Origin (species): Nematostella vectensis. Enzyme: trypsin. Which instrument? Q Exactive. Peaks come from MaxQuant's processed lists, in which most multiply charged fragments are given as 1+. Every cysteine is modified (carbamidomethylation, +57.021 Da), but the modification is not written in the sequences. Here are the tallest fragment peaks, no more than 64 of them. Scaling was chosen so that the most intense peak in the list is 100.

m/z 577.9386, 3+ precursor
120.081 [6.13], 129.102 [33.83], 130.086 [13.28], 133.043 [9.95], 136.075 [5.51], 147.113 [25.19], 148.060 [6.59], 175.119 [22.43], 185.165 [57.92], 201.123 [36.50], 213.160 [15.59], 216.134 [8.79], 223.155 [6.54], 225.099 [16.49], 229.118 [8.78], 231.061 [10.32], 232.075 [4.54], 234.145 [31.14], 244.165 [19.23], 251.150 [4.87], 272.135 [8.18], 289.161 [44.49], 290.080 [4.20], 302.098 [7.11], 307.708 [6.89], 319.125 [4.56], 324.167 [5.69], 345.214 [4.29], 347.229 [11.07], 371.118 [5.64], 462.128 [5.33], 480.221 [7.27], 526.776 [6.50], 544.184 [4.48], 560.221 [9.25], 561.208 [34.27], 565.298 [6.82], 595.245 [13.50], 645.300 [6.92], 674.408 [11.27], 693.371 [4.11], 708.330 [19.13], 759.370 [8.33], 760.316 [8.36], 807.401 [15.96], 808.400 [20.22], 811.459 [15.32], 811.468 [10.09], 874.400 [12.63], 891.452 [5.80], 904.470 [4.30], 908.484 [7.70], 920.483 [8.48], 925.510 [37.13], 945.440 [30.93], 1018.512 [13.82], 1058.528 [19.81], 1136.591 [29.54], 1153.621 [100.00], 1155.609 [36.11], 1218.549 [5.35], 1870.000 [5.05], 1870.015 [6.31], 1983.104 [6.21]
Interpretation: VIDDACLADGHGYTPK (0.99)
Mods: only the fixed ones; Bonds covered: 11 of 15; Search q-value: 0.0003; Precursor neutral mass: 1730.794 Da; Stretches of unproven order: V1-I2, G10-H11, G12-Y13
Peak assignments: y1-H2O = 129.102 | y1-NH3 = 130.086 | imm(C(cam)) = 133.043 | imm(Y) = 136.075 | y1 = 147.113 | a2 = 185.165 | b2 = 213.160 | y2 = 244.165 | int. DDA = 302.098 | y3 = 345.214 | int. DDAC = 462.128 | y5 = 565.298 | y12^2 = 645.300 | y7 = 759.370 | y14^2 = 760.316 | y8 = 874.400 | y9 = 945.440 | y10 = 1058.528 | y11 = 1218.549